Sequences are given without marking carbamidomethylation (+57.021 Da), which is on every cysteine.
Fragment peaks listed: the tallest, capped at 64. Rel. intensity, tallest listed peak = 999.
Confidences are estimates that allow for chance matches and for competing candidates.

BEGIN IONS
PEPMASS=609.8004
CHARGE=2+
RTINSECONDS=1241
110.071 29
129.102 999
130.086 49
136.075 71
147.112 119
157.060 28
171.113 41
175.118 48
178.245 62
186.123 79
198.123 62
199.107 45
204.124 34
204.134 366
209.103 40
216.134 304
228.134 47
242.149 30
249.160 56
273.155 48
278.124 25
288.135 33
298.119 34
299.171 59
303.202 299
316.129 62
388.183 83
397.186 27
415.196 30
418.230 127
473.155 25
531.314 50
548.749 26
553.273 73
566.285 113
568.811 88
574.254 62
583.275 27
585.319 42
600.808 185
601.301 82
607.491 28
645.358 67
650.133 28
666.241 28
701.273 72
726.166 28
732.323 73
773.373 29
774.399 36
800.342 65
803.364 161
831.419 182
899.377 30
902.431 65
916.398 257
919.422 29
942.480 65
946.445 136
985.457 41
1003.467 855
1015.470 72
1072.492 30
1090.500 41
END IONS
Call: SKGN[Deamidated]GENLDVGK
How sure: almost certain
PTMs: deamidation on N4; Formula: C49H83N15O21; Monoisotopic mass: 1217.5888 Da; Precursor error: -2.1 ppm; Explained intensity: 69%; Bonds covered: 11 of 11; Residues whose order the peaks leave open: none
Fragment assignments:
ion	m/z
y1-H2O	129.102
y1-NH3	130.086
y1	147.112
y2-H2O	186.123
b2-H2O	198.123
b2-NH3	199.107
y2	204.134
b2	216.134
int. NL	228.134
b3	273.155
y3	303.202
b4	388.183
y4	418.230
y5	531.314
y11(2+)	566.285
y6	645.358
y7	774.399
y8	831.419
b9-NH3	899.377
b9	916.398
y9	946.445
y10-H2O	985.457
y10	1003.467
b10	1015.470
b11	1072.492

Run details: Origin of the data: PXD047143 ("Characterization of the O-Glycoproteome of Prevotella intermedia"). Organism(s): Prevotella intermedia ATCC 25611 = DSM 20706. Recorded for this sample: strain: ATCC 25611. Protease used: trypsin. The data come from Orbitrap Fusion Lumos.